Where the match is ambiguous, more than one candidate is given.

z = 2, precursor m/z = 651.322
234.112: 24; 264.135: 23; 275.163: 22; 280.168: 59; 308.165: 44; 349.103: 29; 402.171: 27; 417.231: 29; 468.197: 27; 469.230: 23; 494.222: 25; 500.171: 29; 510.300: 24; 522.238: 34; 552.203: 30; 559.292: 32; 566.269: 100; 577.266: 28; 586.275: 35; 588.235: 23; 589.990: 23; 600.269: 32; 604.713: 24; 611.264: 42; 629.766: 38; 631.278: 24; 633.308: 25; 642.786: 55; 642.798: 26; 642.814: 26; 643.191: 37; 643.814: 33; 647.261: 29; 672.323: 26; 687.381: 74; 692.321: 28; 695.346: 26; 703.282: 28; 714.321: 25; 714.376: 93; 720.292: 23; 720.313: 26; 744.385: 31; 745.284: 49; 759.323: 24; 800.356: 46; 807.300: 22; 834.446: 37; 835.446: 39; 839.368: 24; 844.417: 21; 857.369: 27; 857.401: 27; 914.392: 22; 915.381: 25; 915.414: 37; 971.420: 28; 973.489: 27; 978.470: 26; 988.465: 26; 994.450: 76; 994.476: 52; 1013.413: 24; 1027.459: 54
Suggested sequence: [Carbamidomethyl]-IHC[Carbamidomethyl]FQGNIQK (low, 60%); IH[Carbamidomethyl]C[Carbamidomethyl]FQGNIQK (very low, 10%); anything else (very low, 30%)
The peaks do not settle the modification site.
Observed mass: 1300.629 Da
Fragment ions (best match):
234.112: 24 [?]; 264.135: 23 [?]; 275.163: 22 [?]; 280.168: 59 [y5++]; 308.165: 44 [?]; 349.103: 29 [?]; 402.171: 27 [?]; 417.231: 29 [?]; 468.197: 27 [b3]; 469.230: 23 [?]; 494.222: 25 [?]; 500.171: 29 [?]; 510.300: 24 [?]; 522.238: 34 [?]; 552.203: 30 [?]; 559.292: 32 [?]; 566.269: 100 [y9++]; 577.266: 28 [?]; 586.275: 35 [?]; 588.235: 23 [?]; 589.990: 23 [?]; 600.269: 32 [?]; 604.713: 24 [?]; 611.264: 42 [?]; 629.766: 38 [?]; 631.278: 24 [?]; 633.308: 25 [?]; 642.786: 55 [?]; 642.798: 26 [?]; 642.814: 26 [precursor-NH3++]; 643.191: 37 [?]; 643.814: 33 [?]; 647.261: 29 [?]; 672.323: 26 [?]; 687.381: 74 [y6]; 692.321: 28 [?]; 695.346: 26 [?]; 703.282: 28 [?]; 714.321: 25 [?]; 714.376: 93 [?]; 720.292: 23 [?]; 720.313: 26 [?]; 744.385: 31 [?]; 745.284: 49 [?]; 759.323: 24 [?]; 800.356: 46 [b6]; 807.300: 22 [?]; 834.446: 37 [y7]; 835.446: 39 [y7 iso1]; 839.368: 24 [?]; 844.417: 21 [?]; 857.369: 27 [?]; 857.401: 27 [?]; 914.392: 22 [b7]; 915.381: 25 [?]; 915.414: 37 [?]; 971.420: 28 [?]; 973.489: 27 [?]; 978.470: 26 [?]; 988.465: 26 [?]; 994.450: 76 [?]; 994.476: 52 [y8]; 1013.413: 24 [?]; 1027.459: 54 [b8]

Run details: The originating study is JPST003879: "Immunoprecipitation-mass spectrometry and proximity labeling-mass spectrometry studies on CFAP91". Origin (species): Mus musculus. Sample details: method: nanoLC-MS/MS, timsTOF Pro. Digestion enzyme: trypsin.